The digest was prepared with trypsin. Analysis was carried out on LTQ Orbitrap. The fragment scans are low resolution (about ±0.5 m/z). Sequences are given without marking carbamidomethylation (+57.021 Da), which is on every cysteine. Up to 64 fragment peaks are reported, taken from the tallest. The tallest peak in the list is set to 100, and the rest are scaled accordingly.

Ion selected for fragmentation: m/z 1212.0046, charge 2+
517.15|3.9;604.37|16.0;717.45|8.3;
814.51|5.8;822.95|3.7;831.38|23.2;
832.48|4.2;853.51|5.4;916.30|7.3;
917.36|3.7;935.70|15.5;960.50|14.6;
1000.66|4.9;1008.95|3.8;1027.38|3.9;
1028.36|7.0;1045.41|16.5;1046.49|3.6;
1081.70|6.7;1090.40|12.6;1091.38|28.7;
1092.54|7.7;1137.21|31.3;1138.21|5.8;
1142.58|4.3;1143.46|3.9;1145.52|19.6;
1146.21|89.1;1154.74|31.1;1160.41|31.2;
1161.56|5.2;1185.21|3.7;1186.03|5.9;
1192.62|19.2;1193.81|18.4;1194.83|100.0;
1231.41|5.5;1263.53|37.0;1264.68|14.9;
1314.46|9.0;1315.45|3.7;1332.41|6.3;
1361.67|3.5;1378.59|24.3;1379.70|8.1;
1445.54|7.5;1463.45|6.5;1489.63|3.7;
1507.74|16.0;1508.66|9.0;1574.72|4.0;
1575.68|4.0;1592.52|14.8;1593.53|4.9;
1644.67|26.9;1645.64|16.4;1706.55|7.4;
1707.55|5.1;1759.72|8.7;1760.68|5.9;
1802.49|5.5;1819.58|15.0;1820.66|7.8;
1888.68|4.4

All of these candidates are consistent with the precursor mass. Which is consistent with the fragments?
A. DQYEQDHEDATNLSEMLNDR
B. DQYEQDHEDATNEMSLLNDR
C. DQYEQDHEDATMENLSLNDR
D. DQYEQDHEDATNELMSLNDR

C, that is, DQYEQDHEDATMENLSLNDR.

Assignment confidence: confident, 99%
Assignments: 1263.53 y11, 1160.41 b9, 1154.74 y19++, 1091.38 y9, 1644.67 y14, 1378.59 y12, 831.38 y7, 1145.52 y19-H2O++, 1192.62 y10, 1045.41 b8, 1645.64 y14 isotope, 1507.74 y13, 604.37 y5, 1819.58 b15, 1264.68 y11 isotope, 1592.52 b13, 960.50 y8, 1090.40 y18++, 1508.66 y13 isotope, 1314.46 b11-H2O, 1759.72 y15, 717.45 y6, 1379.70 y12 isotope, 1820.66 b15 isotope, 1092.54 y9 isotope, 1445.54 b12-H2O, 1706.55 b14, 916.30 b7, 1028.36 b8-NH3, 1463.45 b12, 1332.41 b11, 1760.68 y15 isotope, 1231.41 b10, 1161.56 b9 isotope, 1707.55 b14 isotope, 1593.53 b13 isotope, 1888.68 b16-H2O, 832.48 y7 isotope, 1574.72 b13-H2O, 1575.68 b13-H2O isotope, 1027.38 b8-H2O, 517.15 y4, 1008.95 y17++, 917.36 b7 isotope, 1489.63 y13-H2O, 822.95 y14++, 1046.49 b8 isotope, 1361.67 y12-NH3